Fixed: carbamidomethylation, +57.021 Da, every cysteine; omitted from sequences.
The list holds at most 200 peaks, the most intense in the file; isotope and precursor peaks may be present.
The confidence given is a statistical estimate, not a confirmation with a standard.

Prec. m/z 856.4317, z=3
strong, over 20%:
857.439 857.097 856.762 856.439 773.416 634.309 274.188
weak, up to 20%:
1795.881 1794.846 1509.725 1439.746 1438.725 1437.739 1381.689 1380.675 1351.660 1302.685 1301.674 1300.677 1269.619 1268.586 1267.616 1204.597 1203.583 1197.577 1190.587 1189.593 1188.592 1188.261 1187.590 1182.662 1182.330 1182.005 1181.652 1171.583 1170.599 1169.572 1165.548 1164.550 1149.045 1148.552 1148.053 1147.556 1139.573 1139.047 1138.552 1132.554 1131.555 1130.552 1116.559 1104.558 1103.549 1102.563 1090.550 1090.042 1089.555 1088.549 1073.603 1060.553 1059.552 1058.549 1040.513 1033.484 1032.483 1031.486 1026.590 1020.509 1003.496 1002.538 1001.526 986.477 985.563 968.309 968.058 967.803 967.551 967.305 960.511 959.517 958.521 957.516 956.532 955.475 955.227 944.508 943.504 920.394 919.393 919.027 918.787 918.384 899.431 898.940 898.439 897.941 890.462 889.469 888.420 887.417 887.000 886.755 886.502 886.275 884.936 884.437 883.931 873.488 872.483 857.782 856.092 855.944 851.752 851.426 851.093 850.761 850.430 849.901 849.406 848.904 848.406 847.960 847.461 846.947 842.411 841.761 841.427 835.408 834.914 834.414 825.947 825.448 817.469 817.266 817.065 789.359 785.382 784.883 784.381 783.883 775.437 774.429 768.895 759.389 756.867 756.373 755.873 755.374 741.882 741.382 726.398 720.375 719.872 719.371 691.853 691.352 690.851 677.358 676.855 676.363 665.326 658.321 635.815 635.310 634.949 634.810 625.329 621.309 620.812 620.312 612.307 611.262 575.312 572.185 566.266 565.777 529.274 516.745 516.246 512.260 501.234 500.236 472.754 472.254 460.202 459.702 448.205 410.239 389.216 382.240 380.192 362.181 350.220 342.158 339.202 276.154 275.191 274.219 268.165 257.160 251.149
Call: AVSRDEMELVHIEGEVPTSVDVR (0.99)
Modified residues: none
Elemental formula: C108H179N31O39S
Calculated monoisotopic mass: 2566.2697 Da
Matched intensity: 50%
Organism: Myxococcus xanthus
Precursor neutral mass: 2566.273 Da
Marked peaks: 274.188 (y2); 389.216 (y3); 575.312 (y5); 676.363 (y6); 773.416 (y7); 872.483 (y8); 1001.526 (y9); 1058.549 (y10); 1187.590 (y11); 1300.677 (y12); 1437.739 (y13); 719.371 (y13 2+); 825.448 (y15 2+); 529.274 (b5); 658.321 (b6); 789.359 (b7); 459.702 (b8 2+); 1031.486 (b9); 516.246 (b9 2+); 1130.552 (b10); 565.777 (b10 2+); 1267.616 (b11); 634.309 (b11 2+); 690.851 (b12 2+); 1509.725 (b13); 755.374 (b13 2+); 783.883 (b14 2+); 848.406 (b15 2+); 897.941 (b16 2+); 1040.513 (b19 2+); 1090.042 (b20 2+); 1147.556 (b21 2+); 257.160 (y2-NH3); 1169.572 (y11-H2O); 1138.552 (b21-H2O 2+); 1102.563 (a10); 850.430 (precursor-H2O 3+); 251.149 (HI internal); 350.220 (LVH internal); 362.181 (HIE-H2O internal); 380.192 (HIE internal); 500.236 (PTSVD internal); 275.191 (y2 isotope); 460.202 (b8 2+ isotope); 516.745 (b9 2+ isotope); 634.810 (b11 2+ isotope); 635.310 (b11 2+ 2nd isotope); 635.815 (b11 2+ 3rd isotope); 691.352 (b12 2+ isotope); 691.853 (b12 2+ 2nd isotope); 719.872 (y13 2+ isotope); 720.375 (y13 2+ 2nd isotope); 755.873 (b13 2+ isotope); 756.373 (b13 2+ 2nd isotope); 784.381 (b14 2+ isotope); 784.883 (b14 2+ 2nd isotope); 785.382 (b14 2+ 3rd isotope); 825.947 (y15 2+ isotope); 848.904 (b15 2+ isotope); 849.406 (b15 2+ 2nd isotope); 849.901 (b15 2+ 3rd isotope); 850.761 (precursor-H2O 3+ isotope); 851.093 (precursor-H2O 3+ 2nd isotope); 851.426 (precursor-H2O 3+ 3rd isotope); 873.488 (y8 isotope); 898.439 (b16 2+ isotope); 898.940 (b16 2+ 2nd isotope); 1002.538 (y9 isotope); 1032.483 (b9 isotope); 1033.484 (b9 2nd isotope); 1059.552 (y10 isotope); 1060.553 (y10 2nd isotope); 1090.550 (b20 2+ isotope); 1131.555 (b10 isotope); 1132.554 (b10 2nd isotope); 1139.047 (b21-H2O 2+ isotope); 1148.053 (b21 2+ isotope); 1148.552 (b21 2+ 2nd isotope); 1149.045 (b21 2+ 3rd isotope); 1188.592 (y11 isotope); 1189.593 (y11 2nd isotope); 1190.587 (y11 3rd isotope); 1301.674 (y12 isotope); 1302.685 (y12 2nd isotope)
Likely interfering peptide: GHFVALTPDDEDTNAVLYYGDEK (3+, m/z 857.06): 276.154 (y2); 342.158 (b3); 448.205 (y4); 512.260 (b5); 726.398 (b7); 887.417 (y7)

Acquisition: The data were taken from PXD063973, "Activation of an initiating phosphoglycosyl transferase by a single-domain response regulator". The sample was sourced from Myxococcus xanthus DK 1622. Sample conditions: strain: DK1622 background; material: cells. The digesting enzyme was trypsin. Instrument = Orbitrap Exploris 480; fragmentation = HCD.